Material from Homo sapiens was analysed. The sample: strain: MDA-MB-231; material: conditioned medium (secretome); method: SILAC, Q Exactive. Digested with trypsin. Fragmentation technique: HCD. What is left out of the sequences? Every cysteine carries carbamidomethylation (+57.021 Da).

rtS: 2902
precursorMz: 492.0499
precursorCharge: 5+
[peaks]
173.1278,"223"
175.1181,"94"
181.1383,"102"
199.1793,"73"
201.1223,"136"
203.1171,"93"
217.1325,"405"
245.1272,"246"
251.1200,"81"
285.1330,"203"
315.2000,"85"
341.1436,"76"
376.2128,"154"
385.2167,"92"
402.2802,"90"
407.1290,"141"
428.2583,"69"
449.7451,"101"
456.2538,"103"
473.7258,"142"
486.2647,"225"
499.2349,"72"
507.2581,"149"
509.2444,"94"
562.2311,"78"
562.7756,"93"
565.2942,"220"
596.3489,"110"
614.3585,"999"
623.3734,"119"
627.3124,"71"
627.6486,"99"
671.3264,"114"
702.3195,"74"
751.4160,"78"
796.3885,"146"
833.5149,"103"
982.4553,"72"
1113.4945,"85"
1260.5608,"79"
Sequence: LSPFMADIRDAPQDFHPDRVK as its M+1 isotope
Probability correct: 90%
Calculated monoisotopic mass: 2454.2114 Da
Protein: Filamin-A (FLNA, P21333)
Position in protein: 656-676
Protein's organism: Homo sapiens
Measured neutral mass: 2455.213 Da (M+1 peak)
Order not shown by the fragments: L1-S2, P3-M5, A6-D7, I8-Q13, P17-D18, R19-K21
Assignments:
  402.2802 y(3)
  614.3585 y(5)
  751.4160 y(6)
  376.2128 y(6)²⁺
  449.7451 y(7)²⁺
  507.2581 y(8)²⁺
  565.2942 y(14)³⁺
  627.3124 y(16)³⁺
  201.1223 b(2)
  596.3489 y(5)-H2O
  562.7756 y(9)-NH3²⁺
  173.1278 a(2)
  217.1325 int(PF-CO)
  245.1272 int(PF)
  285.1330 int(FH)
  341.1436 int(PQD)
  385.2167 int(DIR)
  456.2538 int(ADIR)
  562.2311 int(PFMAD)
  627.6486 y(16)³⁺+i